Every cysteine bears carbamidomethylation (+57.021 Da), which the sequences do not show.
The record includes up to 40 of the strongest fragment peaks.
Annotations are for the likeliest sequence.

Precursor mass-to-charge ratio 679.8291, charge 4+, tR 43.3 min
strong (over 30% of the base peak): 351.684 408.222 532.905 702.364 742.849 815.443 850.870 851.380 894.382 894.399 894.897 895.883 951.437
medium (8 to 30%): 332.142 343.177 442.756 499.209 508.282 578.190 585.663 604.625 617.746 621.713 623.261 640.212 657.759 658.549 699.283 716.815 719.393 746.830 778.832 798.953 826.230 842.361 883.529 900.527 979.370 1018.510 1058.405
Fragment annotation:
742.849 y13++
850.870 y15++
894.399 y16++
702.364 b6
351.684 b6++
815.443 b7
408.222 b7++
508.282 b9++
842.361 y15-NH3++
343.177 b6-NH3++
851.380 y15++ iso1
894.897 y16++ iso1
Proposed sequence: HLHSLNLLSSEGGSHEHDINFLMK isolated at M+1
Posterior probability: 35%
Other possibilities: HLHSLNLLSSEGGSHEHDIN(+0.98)FLMK (prob. 15%)
The 1 Da shift has two readings: isotope or deamidation.
Measured neutral mass: 2715.287 Da (M+1 peak)

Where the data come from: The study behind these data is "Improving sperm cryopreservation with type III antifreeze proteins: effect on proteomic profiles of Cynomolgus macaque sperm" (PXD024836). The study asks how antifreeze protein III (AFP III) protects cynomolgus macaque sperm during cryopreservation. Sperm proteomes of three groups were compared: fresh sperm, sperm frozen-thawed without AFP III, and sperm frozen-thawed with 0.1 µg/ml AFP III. The sample: organism: Macaca fascicularis; material: sperm. Enzyme used for proteolysis: trypsin. Spectra from timsTOF Pro.